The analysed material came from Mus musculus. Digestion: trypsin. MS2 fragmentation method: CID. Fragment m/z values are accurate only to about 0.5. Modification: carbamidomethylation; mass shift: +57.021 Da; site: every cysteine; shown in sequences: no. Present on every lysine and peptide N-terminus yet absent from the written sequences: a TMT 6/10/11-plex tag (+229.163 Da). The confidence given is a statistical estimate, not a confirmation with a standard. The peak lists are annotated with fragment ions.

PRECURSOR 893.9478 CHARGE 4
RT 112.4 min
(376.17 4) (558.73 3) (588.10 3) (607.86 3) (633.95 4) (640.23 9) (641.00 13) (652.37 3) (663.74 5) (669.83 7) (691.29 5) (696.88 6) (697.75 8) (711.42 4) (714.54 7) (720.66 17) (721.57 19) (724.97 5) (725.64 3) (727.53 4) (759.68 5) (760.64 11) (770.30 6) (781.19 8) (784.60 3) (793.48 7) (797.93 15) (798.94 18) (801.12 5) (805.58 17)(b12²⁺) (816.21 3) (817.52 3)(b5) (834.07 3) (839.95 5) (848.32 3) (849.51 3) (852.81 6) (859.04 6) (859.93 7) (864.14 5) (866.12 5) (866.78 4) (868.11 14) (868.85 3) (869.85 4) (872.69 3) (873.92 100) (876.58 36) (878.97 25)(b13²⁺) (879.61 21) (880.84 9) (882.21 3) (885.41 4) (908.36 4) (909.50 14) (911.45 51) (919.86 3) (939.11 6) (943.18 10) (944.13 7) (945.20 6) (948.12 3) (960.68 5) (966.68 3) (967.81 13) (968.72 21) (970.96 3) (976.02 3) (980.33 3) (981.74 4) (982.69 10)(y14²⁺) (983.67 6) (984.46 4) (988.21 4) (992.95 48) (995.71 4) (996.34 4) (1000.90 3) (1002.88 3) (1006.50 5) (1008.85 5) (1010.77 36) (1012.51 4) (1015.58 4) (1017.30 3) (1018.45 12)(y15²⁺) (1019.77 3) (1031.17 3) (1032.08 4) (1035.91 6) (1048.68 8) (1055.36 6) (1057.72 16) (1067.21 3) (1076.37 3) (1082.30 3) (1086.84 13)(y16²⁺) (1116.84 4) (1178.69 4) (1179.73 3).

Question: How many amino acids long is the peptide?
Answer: A total of 26 residues.

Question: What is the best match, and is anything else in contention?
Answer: NEESQSIVWVHAFPELFMSCLNHPDK
Posterior probability: 95%

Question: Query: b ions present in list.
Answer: b5, b12 and b13.

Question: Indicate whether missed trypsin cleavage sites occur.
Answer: None present.

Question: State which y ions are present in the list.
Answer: y14, y15 and y16.